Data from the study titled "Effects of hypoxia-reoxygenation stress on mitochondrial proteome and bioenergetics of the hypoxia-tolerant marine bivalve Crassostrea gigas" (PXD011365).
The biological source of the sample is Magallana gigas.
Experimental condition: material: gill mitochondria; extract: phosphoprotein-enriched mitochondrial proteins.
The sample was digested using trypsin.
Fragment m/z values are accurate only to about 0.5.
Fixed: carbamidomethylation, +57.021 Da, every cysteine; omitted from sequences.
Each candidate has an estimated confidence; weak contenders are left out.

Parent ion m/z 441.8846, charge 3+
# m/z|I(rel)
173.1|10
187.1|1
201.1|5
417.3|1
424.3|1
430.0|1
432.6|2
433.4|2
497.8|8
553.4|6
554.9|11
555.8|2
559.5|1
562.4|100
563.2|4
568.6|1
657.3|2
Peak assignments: y9++ 562.4; a2+ 173.1; y8++ 497.8; y9-H2O++ 553.4; b2+ 201.1
Best candidate: SIESIMDMNKR, very likely
Mods: none
Formula: C53H94N16O19S2
Calculated monoisotopic mass: 1322.6323 Da
Precursor error: -0.2 ppm
Share of listed intensity explained: 81%
Cleavages seen: 2 of 10
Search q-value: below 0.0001
Order not shown by the fragments: S1-I2, S4-R11